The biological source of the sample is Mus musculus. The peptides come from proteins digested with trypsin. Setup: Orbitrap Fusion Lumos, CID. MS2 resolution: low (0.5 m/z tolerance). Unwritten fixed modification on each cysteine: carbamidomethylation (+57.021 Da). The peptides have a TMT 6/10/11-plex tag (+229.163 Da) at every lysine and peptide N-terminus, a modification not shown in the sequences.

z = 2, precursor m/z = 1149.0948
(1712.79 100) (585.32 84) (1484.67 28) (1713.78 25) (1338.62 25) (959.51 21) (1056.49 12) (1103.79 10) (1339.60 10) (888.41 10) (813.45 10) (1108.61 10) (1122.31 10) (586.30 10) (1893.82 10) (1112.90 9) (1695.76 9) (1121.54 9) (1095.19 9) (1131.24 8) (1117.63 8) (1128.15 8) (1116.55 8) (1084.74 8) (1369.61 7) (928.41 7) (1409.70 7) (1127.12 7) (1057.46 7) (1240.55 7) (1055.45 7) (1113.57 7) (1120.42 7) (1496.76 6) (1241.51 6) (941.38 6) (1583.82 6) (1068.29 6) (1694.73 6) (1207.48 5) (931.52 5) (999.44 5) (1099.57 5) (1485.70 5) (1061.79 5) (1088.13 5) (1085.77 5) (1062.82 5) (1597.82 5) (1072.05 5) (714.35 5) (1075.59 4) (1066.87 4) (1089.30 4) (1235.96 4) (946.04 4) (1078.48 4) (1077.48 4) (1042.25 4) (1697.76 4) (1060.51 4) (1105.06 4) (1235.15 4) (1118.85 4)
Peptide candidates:
1) SSPVNSSAPLAEDIDPELAR, confident
Elemental formula: C95[13C]4H162N25[15N]O36
Intensity explained: 66%
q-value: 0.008
Protein: Hepatocyte growth factor-regulated tyrosine kinase substrate (Hgs, Q99LI8)
Species: Mus musculus
Cleavage: one end was not made by the enzyme
Fragment matches: 585.32 is y5, 813.45 is y7 +ID, 928.41 is y8 +D, 1057.46 is y9 +E, 1338.62 is y12 +PLA, 1409.70 is y13 +A, 1496.76 is y14 +S, 1583.82 is y15 +S, 1697.76 is y16 +N, 1893.82 is y18 +PV, 714.35 is b5, 888.41 is b7 +SS, 959.51 is b8 +A, 1056.49 is b9 +P, 1240.55 is b11 +LA, 1369.61 is b12 +E, 1484.67 is b13 +D, 1597.82 is b14 +I, 1712.79 is b15 +D, 941.38 is b8-H2O, 1694.73 is b15-H2O, 1695.76 is b15-NH3, 931.52 is a8, 586.30 is y5 isotope, 1339.60 is y12 isotope, 1485.70 is b13 isotope, 1713.78 is b15 isotope